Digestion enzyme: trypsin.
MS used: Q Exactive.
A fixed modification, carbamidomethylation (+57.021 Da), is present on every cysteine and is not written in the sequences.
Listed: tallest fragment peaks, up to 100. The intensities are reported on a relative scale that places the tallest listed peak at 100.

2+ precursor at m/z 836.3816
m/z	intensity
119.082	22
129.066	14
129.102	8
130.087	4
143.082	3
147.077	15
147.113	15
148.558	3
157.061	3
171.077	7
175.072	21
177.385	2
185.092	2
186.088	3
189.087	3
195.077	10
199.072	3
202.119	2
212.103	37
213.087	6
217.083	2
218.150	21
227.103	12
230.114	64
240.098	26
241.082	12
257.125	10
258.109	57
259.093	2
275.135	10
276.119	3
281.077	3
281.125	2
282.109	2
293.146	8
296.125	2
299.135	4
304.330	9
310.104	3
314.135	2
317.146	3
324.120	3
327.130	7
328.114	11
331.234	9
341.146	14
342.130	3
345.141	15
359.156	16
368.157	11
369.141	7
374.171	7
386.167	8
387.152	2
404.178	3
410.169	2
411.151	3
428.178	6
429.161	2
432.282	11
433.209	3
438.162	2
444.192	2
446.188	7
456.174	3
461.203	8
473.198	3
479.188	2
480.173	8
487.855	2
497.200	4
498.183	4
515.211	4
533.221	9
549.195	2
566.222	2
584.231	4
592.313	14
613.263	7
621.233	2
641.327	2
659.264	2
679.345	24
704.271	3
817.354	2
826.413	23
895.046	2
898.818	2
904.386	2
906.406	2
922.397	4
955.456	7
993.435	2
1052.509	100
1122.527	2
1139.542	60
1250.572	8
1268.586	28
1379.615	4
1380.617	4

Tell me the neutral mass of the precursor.
(m/z − 1.00728) × 2 = 1670.749 Da.

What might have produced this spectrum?
SSTQESPEFSCTLAK
Match probability: 99%
Not ruled out: n/a

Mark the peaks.
ion	m/z
y1-18	129.102
y1-17	130.087
a2	147.077
y1	147.113
b2-18	157.061
int(ST-18)	171.077
b2	175.072
int(SP)	185.092
int(ST)	189.087
int(ES-18)	199.072
int(TQ-28)	202.119
int(TQ-18)	212.103
int(ES)	217.083
y2	218.150
int(PE)	227.103
int(TQ)	230.114
b3-18	258.109
b3	276.119
int(ESP-18)	296.125
int(STQ-18)	299.135
int(ESP)	314.135
int(STQ)	317.146
int(QES-18)	327.130
y3	331.234
int(TQE-18)	341.146
int(QES)	345.141
int(TQE)	359.156
int(PEF)	374.171
b4-18	386.167
b4-17	387.152
b4	404.178
y4	432.282
int(STQE)	446.188
int(SPEF)	461.203
b5-18	515.211
b5	533.221
y5	592.313
int(PEFSC)	621.233
y6	679.345
y7	826.413
y8	955.456
y9	1052.509
y10	1139.542
y11-18	1250.572
y11	1268.586
y12-17	1379.615
y12-17 13C	1380.617

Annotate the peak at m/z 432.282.
At m/z 432.282: y4, corresponding to the last 4 residues (TLAK), charge 1+.

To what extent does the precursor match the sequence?
Error +1.7 ppm vs. calculated m/z 836.3802.

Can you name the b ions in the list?
b2, b3, b4 and b5.